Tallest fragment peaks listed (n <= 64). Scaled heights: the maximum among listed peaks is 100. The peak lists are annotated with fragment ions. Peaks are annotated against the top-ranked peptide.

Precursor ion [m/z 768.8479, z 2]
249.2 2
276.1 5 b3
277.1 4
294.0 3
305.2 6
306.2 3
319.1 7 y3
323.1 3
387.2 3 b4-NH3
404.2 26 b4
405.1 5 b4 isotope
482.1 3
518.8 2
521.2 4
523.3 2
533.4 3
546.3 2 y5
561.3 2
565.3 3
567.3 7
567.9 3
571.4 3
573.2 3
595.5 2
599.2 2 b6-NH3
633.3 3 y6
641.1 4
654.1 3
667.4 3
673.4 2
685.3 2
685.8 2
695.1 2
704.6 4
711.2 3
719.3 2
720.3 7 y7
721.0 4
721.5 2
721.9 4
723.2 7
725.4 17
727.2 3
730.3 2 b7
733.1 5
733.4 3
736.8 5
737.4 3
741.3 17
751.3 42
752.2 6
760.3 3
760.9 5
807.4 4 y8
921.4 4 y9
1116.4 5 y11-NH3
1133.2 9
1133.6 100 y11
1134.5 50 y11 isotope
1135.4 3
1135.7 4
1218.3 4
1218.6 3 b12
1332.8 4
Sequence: GM(ox)AQPDNSSSNLTAK (99%)
Modifications: oxidation on M2
Calculated monoisotopic mass: 1535.6886 Da
Mass error: -4.8 ppm
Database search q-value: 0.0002
Order not fixed by the main ion series: G1-A3, P5-D6, N11-L12, T13-K15

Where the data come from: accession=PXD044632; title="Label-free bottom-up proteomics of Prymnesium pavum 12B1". Organism(s): Prymnesium parvum. Experimental condition: strain: 12B1; material: lyophilized cell pellet; extract: tryptic peptides (urea/SDS lysate). The sample was digested using trypsin. The instrument in this experiment was Orbitrap Fusion; ions were fragmented by CID. Expect fragment mass errors of up to 0.5 m/z.